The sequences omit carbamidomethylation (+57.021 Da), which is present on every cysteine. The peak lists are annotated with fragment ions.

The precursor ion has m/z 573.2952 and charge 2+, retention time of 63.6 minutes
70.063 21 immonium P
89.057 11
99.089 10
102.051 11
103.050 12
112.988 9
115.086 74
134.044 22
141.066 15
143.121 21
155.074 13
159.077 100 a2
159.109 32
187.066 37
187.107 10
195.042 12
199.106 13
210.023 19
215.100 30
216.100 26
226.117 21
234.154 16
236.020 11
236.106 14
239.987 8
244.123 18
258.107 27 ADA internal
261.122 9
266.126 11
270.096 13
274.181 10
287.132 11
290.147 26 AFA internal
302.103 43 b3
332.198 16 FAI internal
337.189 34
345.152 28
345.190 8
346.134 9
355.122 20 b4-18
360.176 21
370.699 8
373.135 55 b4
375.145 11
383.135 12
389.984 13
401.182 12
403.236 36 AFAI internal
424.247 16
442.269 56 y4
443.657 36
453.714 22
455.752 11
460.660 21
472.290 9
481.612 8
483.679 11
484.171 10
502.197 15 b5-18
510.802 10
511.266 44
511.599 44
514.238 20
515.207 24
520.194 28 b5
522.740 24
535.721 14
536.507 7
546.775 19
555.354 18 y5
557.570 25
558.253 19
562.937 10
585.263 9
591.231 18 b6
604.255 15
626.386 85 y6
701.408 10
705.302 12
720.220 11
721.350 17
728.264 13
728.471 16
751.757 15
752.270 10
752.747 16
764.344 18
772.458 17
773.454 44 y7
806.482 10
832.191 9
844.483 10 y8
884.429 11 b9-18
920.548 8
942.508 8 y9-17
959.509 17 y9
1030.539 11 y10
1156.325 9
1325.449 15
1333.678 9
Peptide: N[Deamidated]ADAFAIPTPK 99%
Formula: C52H80N12O17
Monoisotopic mass: 1144.5764 Da
Error: -0.5 ppm
Intensity explained: 33%
Bond coverage: 7 of 10
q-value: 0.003
Order taken from the database: P8-K11

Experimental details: Source species: Haloferax mediterranei ATCC 33500. Recorded for this sample: strain: R-4 (ATCC 33500); material: membrane fraction (detergent micelles); genotype: wild type; treatment: anaerobic with 50 mM nitrate (denitrifying); time: 6 days anaerobic incubation; medium: 20% salt water with 0.5% yeast extract; extract: Triton X-100 solubilised membrane proteins; method: reversed-phase peptide LC, positive ESI QTOF, Auto MS/MS. Enzymatic digestion was performed using trypsin. How were the ions fragmented? By CID.